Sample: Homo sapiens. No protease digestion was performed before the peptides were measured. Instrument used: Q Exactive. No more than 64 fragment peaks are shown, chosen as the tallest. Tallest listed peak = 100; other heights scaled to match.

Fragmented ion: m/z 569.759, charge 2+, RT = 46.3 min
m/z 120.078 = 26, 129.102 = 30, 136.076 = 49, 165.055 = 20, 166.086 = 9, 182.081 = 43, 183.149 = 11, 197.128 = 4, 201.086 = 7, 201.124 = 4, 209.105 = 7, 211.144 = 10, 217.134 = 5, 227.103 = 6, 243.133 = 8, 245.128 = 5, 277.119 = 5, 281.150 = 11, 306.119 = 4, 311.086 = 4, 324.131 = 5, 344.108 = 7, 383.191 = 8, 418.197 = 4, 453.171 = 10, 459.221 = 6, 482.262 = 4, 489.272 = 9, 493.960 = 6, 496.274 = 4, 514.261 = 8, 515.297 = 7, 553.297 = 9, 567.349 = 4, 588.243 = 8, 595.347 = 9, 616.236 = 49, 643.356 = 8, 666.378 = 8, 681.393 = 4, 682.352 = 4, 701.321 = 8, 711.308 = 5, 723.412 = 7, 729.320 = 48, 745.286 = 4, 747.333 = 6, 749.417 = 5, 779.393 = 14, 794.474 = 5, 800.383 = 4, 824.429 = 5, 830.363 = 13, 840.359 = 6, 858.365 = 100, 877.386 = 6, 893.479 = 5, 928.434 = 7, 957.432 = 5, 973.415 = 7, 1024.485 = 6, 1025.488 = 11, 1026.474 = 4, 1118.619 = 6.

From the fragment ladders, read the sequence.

Charge 2+ and m/z 569.759 put the neutral mass of the precursor at 1137.503 Da.

b-ion series, N-terminus onward, starting at 1.007 (a proton):
b2 209.105: +208.098 = a gap that fits A + H (order open)
b3 324.131: +115.026 = D
b4 453.171: +129.040 = E
b5 616.236: +163.065 = Y
b6 729.320: +113.084 = L/I
b7 858.365: +129.045 = E
b8 957.432: +99.067 = V
Between the last b ion and the whole peptide (MH+ - H2O): 163.07 = Y

These steps get as far as <208.098>DEYLEVY, leaving the gaps open. L is written for L/I.

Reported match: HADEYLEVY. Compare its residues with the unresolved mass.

208.098: HA, 208.096 by calculation
Whole peptide: calculated 1137.498 Da, measured 1137.503.

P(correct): 0.99
Labelled peaks:
| m/z | ion |
|---|---|
| 182.081 | y1 |
| 281.150 | y2 |
| 209.105 | b2 |
| 324.131 | b3 |
| 453.171 | b4 |
| 616.236 | b5 |
| 729.320 | b6 |
| 858.365 | b7 |
| 957.432 | b8 |
| 306.119 | b3-H2O |
| 711.308 | b6-H2O |
| 840.359 | b7-H2O |
| 588.243 | a5 |
| 701.321 | a6 |
| 830.363 | a7 |
| 243.133 | int(LE) |
| 136.076 | Imm-Y |